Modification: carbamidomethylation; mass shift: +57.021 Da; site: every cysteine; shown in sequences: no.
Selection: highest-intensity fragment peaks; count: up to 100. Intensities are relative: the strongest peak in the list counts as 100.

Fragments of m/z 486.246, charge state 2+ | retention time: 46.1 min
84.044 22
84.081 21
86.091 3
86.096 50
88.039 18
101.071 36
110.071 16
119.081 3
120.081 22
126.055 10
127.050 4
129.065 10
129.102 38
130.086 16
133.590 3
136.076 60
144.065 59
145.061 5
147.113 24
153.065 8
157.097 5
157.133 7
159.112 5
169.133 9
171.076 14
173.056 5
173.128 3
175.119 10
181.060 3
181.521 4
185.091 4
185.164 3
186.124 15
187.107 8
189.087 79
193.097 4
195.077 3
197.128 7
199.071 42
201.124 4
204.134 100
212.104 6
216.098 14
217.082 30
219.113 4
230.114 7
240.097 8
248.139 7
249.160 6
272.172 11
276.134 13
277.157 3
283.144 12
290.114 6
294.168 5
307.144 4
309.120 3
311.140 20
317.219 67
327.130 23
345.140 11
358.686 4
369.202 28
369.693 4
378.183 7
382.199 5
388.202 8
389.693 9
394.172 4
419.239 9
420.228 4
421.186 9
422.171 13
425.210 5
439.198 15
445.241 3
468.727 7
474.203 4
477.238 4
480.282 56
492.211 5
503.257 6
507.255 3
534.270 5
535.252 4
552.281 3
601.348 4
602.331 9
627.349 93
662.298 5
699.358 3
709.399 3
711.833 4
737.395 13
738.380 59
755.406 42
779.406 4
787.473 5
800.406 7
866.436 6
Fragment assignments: y2 = 204.134; y5 = 627.349; a2 = 189.087; y3 = 317.219; imm Y = 136.076; y6-NH3 = 738.380; y4 = 480.282; imm L/I = 86.096; y6 = 755.406; b2-H2O = 199.071; y1-H2O = 129.102; imm Q = 101.071; b2 = 217.082; y1 = 147.113; b3-H2O = 327.130; imm F = 120.081; imm Q-NH3 = 84.044; imm K-NH3 = 84.081; internal FY = 311.140; a1 = 88.039; y1-NH3 = 130.086; internal QFY = 439.198; y2-H2O = 186.124; internal QF = 276.134; internal FY-CO = 283.144; b3 = 345.140; y2-NH3 = 187.107; internal TQ = 230.114; internal QF-CO = 248.139; internal YL-CO = 249.160; internal TQ-H2O = 212.104; b4 = 492.211; precursor-H2O^2 = 477.238; b4-H2O = 474.203; y6-NH3^2 = 369.693; internal QFYL = 552.281; internal YL = 277.157
Peptide: DTQFYLGK (confidence 99%)
Formula: C45H66N10O14 | Monoisotopic mass: 970.4760 Da | Bond coverage: 6 of 7 | Source protein: Ribosomal protein RPL35A (RPL35A, A0A125YPQ7) | Species: Toxoplasma gondii | Order not shown by the fragments: D1-T2

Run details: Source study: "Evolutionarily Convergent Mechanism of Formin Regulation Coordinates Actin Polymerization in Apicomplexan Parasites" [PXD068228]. The biological material was derived from Toxoplasma gondii ME49. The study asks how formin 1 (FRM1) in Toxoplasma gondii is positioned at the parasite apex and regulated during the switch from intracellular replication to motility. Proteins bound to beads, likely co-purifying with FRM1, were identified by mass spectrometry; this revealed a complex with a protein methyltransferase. Digested with trypsin. Spectrometer: Orbitrap Eclipse.